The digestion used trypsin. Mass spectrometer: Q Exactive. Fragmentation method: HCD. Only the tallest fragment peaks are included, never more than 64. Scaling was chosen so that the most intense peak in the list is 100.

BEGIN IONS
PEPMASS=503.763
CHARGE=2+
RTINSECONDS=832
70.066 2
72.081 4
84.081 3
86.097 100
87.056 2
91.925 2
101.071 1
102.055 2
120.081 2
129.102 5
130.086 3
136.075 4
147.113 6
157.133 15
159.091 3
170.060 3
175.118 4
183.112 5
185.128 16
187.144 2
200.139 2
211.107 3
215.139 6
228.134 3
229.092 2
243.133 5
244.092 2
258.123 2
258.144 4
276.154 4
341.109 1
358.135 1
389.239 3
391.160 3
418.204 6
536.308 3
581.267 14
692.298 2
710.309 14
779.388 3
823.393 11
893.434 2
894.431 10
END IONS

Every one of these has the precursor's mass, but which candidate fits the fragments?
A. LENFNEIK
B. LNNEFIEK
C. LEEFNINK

B
Matched b and y ion counts: 4 for A, 7 for B and 3 for C.

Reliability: 0.99
Fragment ions: {"imm(K-NH3)": 84.081, "imm(L/I)": 86.097, "imm(N)": 87.056, "imm(E)": 102.055, "imm(F)": 120.081, "y1-H2O": 129.102, "y1-NH3": 130.086, "y1": 147.113, "a2": 200.139, "b2-NH3": 211.107, "int(IE-CO)": 215.139, "b2": 228.134, "int(NN)": 229.092, "int(IE)": 243.133, "int(NE)": 244.092, "y2-H2O": 258.144, "y2": 276.154, "int(NNE)": 358.135, "y3": 389.239, "int(NEF)": 391.160, "y4": 536.308, "y6": 779.388, "y7": 893.434}